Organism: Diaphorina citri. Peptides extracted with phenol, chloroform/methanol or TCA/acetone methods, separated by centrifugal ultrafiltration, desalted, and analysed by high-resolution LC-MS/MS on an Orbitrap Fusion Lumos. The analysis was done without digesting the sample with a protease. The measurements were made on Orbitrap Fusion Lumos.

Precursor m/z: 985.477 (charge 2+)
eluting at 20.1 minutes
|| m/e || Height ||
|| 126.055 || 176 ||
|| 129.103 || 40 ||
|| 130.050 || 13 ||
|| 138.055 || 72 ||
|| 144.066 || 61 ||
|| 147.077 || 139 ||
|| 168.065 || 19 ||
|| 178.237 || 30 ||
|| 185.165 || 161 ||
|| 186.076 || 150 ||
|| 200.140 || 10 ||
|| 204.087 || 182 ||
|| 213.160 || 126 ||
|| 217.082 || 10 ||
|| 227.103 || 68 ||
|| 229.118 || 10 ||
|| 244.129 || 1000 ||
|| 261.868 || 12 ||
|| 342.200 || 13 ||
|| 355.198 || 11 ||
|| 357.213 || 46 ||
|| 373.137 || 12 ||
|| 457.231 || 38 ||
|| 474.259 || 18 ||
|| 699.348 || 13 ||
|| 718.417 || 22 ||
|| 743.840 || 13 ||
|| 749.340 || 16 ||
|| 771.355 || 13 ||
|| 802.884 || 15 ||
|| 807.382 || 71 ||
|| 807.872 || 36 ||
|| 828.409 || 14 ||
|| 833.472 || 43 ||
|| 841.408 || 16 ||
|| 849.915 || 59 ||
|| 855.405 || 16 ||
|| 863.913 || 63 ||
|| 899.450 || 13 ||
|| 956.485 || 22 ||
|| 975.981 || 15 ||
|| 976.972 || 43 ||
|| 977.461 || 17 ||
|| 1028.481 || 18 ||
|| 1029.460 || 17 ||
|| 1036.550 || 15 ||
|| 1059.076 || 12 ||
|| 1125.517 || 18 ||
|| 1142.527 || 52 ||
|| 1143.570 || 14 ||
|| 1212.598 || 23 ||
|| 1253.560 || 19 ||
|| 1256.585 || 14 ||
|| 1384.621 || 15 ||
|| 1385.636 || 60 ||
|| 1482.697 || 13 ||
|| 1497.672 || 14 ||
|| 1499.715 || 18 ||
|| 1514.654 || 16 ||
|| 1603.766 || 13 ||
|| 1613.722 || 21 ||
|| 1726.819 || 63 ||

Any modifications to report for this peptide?
No modification to report.

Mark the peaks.
147.077  y1+
244.129  y2+
357.213  y3+
828.409  y7+
213.160  b2+
342.200  b3+
457.231  b4+
771.355  b7+
899.450  b8+
1028.481  b9+
1142.527  b10+
1256.585  b11+
1499.715  b13+
1613.722  b14+
807.382  b14++
1726.819  b15+
863.913  b15++
130.050  y1-NH3+
227.103  y2-NH3+
1125.517  b10-NH3+
1482.697  b13-NH3+
855.405  b15-NH3++
185.165  a2+
976.972  parent-NH3++
229.118  int(VE)
373.137  int(EDQ)

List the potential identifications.
1. IVEDQGEKENNKDNLPQ	0.99

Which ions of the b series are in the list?
b2, b3, b4, b7, b8, b9, b10, b11, b13, b14 and b15.

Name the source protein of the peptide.
Uncharacterized protein PFB0145c-like (LOC103511844, A0A3Q0J3L7), residues 536 to 552.